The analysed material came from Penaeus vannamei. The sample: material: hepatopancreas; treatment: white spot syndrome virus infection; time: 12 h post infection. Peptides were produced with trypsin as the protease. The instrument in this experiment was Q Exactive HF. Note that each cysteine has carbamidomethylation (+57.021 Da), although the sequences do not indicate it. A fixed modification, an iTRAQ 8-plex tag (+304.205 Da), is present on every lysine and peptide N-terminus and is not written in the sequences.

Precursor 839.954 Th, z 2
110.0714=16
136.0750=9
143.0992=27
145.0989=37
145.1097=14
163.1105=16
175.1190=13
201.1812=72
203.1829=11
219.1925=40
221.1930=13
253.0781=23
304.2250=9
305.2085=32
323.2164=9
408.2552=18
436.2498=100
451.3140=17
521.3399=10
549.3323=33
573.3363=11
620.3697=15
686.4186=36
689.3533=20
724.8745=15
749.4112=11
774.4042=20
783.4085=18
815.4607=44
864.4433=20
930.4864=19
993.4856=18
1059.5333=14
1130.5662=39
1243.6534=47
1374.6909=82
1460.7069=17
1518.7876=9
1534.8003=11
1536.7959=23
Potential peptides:
* MLAEDELRDAVL [0.99]
Modifications: only the fixed ones | Elemental formula: C65[13C]7H123N18[15N]O24S | Monoisotopic mass: 1677.8914 Da | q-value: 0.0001 | Cleavage: one end was not made by the enzyme | Stretches of unproven order: R8-D9
Peak labels: a1 (408.2552), b1 (436.2498), a2 (521.3399), b2 (549.3323), y5 (573.3363), b3 (620.3697), y6 (686.4186), b9^2+ (689.3533), b10^2+ (724.8745), b4 (749.4112), b11^2+ (774.4042), y7 (815.4607), b5 (864.4433), y8 (930.4864), b6 (993.4856), y9 (1059.5333), y10 (1130.5662), y11 (1243.6534)